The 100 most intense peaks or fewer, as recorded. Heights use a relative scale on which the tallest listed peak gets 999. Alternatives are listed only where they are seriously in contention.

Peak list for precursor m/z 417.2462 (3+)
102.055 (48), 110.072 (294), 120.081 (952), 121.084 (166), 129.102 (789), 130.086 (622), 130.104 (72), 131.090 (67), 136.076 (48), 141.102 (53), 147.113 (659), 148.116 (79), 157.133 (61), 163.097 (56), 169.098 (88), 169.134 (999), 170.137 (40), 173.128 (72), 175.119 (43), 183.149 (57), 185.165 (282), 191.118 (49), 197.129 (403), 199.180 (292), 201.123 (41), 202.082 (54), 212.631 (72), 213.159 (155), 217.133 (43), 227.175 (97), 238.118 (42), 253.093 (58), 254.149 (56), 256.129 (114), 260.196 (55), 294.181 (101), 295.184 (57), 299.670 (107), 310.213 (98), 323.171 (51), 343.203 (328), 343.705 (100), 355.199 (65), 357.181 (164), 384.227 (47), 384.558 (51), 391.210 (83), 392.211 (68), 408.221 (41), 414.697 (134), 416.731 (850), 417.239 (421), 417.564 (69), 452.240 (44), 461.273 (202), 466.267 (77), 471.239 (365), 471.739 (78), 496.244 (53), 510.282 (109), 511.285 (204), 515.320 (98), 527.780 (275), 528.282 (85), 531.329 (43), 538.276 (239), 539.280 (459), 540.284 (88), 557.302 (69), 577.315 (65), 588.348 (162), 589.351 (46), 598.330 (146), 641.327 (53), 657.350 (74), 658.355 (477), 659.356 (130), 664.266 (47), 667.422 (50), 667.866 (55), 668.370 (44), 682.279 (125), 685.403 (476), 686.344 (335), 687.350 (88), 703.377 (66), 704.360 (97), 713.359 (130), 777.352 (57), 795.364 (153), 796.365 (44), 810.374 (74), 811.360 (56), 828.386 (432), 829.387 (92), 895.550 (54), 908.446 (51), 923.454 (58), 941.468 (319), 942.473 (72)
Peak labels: 147.113 = y1 +K | 531.329 = y4 +LDR | 588.348 = y5 +G | 685.403 = y6 +P | 343.203 = y6^2+ | 895.550 = y8 +PL | 384.227 = y11^3+ +PAS | 197.129 = b2 +VP | 355.199 = b4 +AS | 129.102 = y1-H2O | 130.086 = y1-NH3 | 169.134 = a2 | 238.118 = internal PAS-H2O | 256.129 = internal PAS | 466.267 = internal PASPL | 130.104 = y1-H2O iso1 | 131.090 = y1-NH3 iso1 | 148.116 = y1 iso1 | 170.137 = a2 iso1 | 343.705 = y6^2+ iso1 | 384.558 = y11^3+ iso1 | 589.351 = y5 iso1
ID: VPASPLPGLDRK (99%)
Calculated monoisotopic mass: 1248.7190 Da
Error: -1.8 ppm
Intensity explained: 32%
Bond coverage: 7 of 11
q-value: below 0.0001
From protein: Serine/threonine-protein kinase MARK2 (Mark2, Q05512)
Location: 450-461
Organism: Mus musculus
Stretches of unproven order: A3-S4, P5-L6, L9-R11

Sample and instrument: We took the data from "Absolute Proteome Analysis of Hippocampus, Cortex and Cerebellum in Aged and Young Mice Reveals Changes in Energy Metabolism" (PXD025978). Sample origin: Mus musculus. Conditions of this sample: strain: C57BL/10J; extract: SDS lysate, MED FASP LysC and trypsin digest. The proteins had been digested by trypsin. Tandem mass spectra were obtained on Q Exactive HF by means of HCD fragmentation.